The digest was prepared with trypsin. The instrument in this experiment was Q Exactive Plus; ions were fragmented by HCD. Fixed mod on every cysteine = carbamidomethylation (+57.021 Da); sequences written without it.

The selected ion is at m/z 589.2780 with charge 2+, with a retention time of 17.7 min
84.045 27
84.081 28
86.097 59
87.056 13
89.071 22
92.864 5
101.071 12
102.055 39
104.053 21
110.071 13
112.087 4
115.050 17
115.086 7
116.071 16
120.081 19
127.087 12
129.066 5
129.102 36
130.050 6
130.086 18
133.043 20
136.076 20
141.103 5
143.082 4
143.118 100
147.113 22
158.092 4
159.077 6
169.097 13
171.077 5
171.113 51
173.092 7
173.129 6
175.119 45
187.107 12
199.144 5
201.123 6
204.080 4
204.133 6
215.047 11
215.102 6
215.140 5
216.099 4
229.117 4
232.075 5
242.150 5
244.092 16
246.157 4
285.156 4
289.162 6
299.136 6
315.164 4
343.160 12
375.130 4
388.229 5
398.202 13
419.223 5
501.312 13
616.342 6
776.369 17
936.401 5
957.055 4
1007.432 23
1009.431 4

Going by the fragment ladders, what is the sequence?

The 2+ precursor at m/z 589.2780 corresponds to a neutral mass of 1176.541 Da.

y ions: C-terminus first, starting mass water plus a proton (19.018):
y1 175.119: +156.101 = R
y2 289.162: +114.043 = N
y3 388.229: +99.067 = V
y4 501.312: +113.083 = L/I
y5 616.342: +115.030 = D
y6 776.369: +160.027 = C(+57.02)
y7 936.401: +160.032 = C(+57.02)
y8 1007.432: +71.031 = A
Remaining mass between the last y ion and MH+: 170.12 = maybe A + V, or G + L/I; order not shown

Start at 1.007 (a proton) and follow the b series from the N-terminus:
b2 171.113: +170.106 = maybe A + V, or G + L/I; order not shown
b3 242.150: +71.037 = A

Together the steps give [gap 170.106]ACCDLVNR, with each open stretch written as its mass. L = Leu or Ile.

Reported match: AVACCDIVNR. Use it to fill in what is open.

The gap of 170.106 is AV, calculated 170.106.
Peptide mass: 1176.538 Da (calculated).

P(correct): 99%
Fragment matches:
175.119: y1
289.162: y2
388.229: y3
501.312: y4
616.342: y5
776.369: y6
936.401: y7
1007.432: y8
171.113: b2
242.150: b3
158.092: y1-17
143.118: a2
86.097: imm. L/I
87.056: imm. N
112.087: imm. R-17
133.043: imm. C(cam)